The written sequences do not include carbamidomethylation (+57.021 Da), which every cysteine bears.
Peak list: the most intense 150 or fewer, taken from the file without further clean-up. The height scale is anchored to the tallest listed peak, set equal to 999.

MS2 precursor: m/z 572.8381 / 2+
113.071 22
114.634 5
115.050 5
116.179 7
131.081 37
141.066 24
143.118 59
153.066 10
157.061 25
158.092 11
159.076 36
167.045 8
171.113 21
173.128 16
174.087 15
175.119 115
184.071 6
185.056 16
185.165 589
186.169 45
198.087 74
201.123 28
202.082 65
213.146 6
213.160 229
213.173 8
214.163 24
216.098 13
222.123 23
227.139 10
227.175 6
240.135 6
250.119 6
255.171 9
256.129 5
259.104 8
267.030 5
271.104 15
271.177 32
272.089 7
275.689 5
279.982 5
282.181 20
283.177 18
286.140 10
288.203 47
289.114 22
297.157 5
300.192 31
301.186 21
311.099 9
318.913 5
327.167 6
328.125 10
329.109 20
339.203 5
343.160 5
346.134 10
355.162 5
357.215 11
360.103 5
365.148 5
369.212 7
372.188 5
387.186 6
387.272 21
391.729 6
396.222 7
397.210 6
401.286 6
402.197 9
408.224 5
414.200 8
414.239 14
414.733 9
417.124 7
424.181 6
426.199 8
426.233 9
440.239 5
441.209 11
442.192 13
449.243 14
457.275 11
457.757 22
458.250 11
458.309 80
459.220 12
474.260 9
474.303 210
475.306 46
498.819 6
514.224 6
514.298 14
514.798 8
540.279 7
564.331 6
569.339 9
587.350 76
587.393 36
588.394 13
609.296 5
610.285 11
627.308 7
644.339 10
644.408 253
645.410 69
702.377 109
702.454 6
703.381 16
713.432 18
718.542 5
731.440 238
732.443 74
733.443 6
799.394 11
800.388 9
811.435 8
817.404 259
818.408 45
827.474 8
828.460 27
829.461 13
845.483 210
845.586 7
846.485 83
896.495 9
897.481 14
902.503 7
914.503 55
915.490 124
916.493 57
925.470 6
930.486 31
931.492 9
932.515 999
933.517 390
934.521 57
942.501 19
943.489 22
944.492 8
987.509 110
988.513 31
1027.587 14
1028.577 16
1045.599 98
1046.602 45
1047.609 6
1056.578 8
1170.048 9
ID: VLSNSGISVIR
Confidence: 0.99
Fragment annotation: 143.12 = internal-GI-CO, 158.09 = y1-NH3, 171.11 = internal-GI, 173.13 = internal-LS-CO, 174.09 = internal-SN-CO, 175.12 = y1, 184.07 = internal-SN-H2O, 185.17 = a2, 186.17 = a2 isotope, 201.12 = internal-LS, 202.08 = internal-SN, 213.16 = b2, 214.16 = b2 isotope, 259.10 = internal-NSG, 271.10 = internal-SNS-H2O, 271.18 = y2-NH3, 282.18 = b3-H2O, 288.20 = y2, 289.11 = internal-SNS, 300.19 = b3, 346.13 = internal-SNSG, 357.22 = y7-H2O^2+, 372.19 = internal-NSGI, 387.27 = y3, 396.22 = b4-H2O, 397.21 = b4-NH3, 402.20 = internal-LSNS, 414.24 = b4, 414.73 = y8-NH3^2+, 457.28 = y4-NH3, 457.76 = y9-H2O^2+, 458.25 = y9-NH3^2+, 474.30 = y4, 475.31 = y4 isotope, 514.30 = y10-H2O^2+, 514.80 = y10-H2O^2+ isotope, 540.28 = b6-H2O, 587.39 = y5, 588.39 = y5 isotope, 644.41 = y6, 645.41 = y6 isotope, 713.43 = y7-H2O, 731.44 = y7, 732.44 = y7 isotope, 733.44 = y7 2nd isotope, 827.47 = y8-H2O, 828.46 = y8-NH3, 829.46 = y8-NH3 isotope, 845.48 = y8, 846.49 = y8 isotope, 914.50 = y9-H2O, 915.49 = y9-NH3, 916.49 = y9-NH3 isotope, 932.52 = y9, 933.52 = y9 isotope, 934.52 = y9 2nd isotope, 1027.59 = y10-H2O, 1028.58 = y10-NH3, 1045.60 = y10, 1046.60 = y10 isotope, 1047.61 = y10 2nd isotope
Looks chimeric with: GTGLDDEGLIR/2 at m/z 573.29, with 159.08 = b2, 216.10 = b3, 401.29 = y3, 458.31 = y4, 587.35 = y5, 702.38 = y6, 817.40 = y7, 930.49 = y8, 987.51 = y9

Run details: Proteins were subjected to digestion with trypsin. Instrument and fragmentation method: Orbitrap Exploris 480, HCD.